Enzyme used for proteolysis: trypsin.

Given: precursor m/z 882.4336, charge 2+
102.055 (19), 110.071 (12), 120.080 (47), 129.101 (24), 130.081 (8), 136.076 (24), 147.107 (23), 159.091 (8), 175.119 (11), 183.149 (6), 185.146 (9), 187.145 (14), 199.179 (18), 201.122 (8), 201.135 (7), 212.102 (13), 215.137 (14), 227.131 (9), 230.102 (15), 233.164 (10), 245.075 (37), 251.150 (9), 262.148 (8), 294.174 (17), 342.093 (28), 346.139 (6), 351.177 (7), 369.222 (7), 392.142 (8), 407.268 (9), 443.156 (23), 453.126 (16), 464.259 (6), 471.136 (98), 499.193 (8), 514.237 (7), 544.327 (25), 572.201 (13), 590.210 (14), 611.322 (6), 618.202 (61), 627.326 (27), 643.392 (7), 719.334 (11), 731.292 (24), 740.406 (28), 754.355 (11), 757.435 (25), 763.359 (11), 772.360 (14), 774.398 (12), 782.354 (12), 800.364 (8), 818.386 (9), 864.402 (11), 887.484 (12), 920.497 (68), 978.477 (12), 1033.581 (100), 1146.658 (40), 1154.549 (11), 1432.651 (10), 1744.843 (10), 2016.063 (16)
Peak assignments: y3 +LFK 407.268, y4 +H 544.327, y5 +V 643.392, y6 +N 757.435, y7 +Y 920.497, y8 +L 1033.581, y9 +I 1146.658, b3 +(-17.03)-QDD 342.093, b4 +E 471.136, b5 +F 618.202, b6 +I 731.292, y1-H2O 129.101, y6-NH3 740.406, b4-H2O 453.126, a5 590.210, DE internal 245.075, HL internal 251.150, NVH internal 351.177, DEF internal 392.142, NVHL internal 464.259, YNVH internal 514.237, immonium E 102.055, immonium H 110.071, immonium F 120.080, immonium Y 136.076
Candidates, best first:
1. (-17.03)-QDDEFILYNVHLFK: 99%
Mods: cyclisation to pyroglutamate on the N-terminus; Elemental formula: C84H118N18O24; Calculated monoisotopic mass: 1762.8566 Da; Cleavages seen: 9 of 13; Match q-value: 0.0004; Precursor neutral mass: 1762.853 Da